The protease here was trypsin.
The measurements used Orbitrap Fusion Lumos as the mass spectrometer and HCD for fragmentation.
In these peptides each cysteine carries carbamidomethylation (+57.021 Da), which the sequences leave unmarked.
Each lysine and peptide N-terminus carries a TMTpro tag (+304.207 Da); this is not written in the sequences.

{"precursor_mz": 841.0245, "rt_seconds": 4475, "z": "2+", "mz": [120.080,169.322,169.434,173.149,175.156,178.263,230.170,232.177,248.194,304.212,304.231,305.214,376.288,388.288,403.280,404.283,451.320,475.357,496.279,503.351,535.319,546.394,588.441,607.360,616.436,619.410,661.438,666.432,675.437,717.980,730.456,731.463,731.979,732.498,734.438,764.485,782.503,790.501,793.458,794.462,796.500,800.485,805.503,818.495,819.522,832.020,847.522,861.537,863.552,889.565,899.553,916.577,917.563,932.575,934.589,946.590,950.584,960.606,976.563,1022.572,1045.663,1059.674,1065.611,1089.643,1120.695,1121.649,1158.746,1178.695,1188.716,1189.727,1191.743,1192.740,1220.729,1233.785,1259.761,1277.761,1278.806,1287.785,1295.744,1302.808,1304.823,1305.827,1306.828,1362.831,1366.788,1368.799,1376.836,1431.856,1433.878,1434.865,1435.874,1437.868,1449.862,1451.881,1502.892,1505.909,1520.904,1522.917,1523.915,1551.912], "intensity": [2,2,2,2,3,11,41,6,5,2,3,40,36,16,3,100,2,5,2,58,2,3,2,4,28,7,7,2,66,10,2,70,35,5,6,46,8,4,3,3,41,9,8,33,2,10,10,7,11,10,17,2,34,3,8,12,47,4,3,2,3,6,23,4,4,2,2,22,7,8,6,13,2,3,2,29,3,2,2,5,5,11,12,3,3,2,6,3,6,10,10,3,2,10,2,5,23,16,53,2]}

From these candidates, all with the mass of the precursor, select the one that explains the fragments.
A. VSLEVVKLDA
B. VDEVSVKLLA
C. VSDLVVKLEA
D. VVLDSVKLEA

Option D, VVLDSVKLEA.

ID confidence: very strong
Assigned peaks: intact tag = 305.21 | a1 = 376.29 | b1 = 404.28 | a2 = 475.36 | b2 = 503.35 | internal KL = 546.39 | a3 = 588.44 | b3 = 616.44 | internal SVK = 619.41 | b7-H2O^2 = 666.43 | b7^2 = 675.44 | b4 = 731.46 | b8^2 = 731.98 | internal SVKL = 732.50 | internal DSVK = 734.44 | y4 = 764.49 | a5 = 790.50 | b9^2 = 796.50 | b5-H2O = 800.49 | b5 = 818.50 | parent-H2O^2 = 832.02 | y5 = 863.55 | a6 = 889.57 | b6-H2O = 899.55 | b6 = 917.56 | y6-H2O = 932.58 | y6 = 950.58 | y7 = 1065.61 | y8 = 1178.70 | y9-H2O = 1259.76 | y9 = 1277.76